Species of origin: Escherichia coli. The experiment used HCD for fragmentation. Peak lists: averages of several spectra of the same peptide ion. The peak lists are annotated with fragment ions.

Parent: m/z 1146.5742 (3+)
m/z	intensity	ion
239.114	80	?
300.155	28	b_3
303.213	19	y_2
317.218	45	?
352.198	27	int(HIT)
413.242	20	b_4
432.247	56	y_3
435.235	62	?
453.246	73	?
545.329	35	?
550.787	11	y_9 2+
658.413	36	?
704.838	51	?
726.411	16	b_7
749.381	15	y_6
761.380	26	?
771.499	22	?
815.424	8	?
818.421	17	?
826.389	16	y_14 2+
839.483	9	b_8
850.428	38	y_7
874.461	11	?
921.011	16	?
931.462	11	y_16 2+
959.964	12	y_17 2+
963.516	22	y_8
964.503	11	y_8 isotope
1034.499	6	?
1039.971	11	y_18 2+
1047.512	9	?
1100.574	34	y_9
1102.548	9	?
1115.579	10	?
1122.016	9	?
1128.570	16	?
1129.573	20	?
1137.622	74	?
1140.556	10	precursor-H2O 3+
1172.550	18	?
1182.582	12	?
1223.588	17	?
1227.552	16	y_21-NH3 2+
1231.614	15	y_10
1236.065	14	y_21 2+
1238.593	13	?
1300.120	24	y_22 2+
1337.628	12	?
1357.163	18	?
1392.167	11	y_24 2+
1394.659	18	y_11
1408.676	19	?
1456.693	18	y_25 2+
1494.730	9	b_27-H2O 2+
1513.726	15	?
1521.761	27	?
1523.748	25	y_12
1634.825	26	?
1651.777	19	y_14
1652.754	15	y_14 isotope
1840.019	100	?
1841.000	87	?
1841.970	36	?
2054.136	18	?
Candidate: LGELLEALKQTYC[+57.0215]GPIGAEYMHITSTEEKR
ID confidence: 99%
Elemental formula: C150H241N39O49S2
Calculated mass: 3436.7007 Da
Explained intensity: 35%
Backbone bonds with an ion: 20 of 29
Source protein: 2-oxoglutarate dehydrogenase E1 component (sucA, P0AFG3)
Position in protein: 153-182
Taxon: Escherichia coli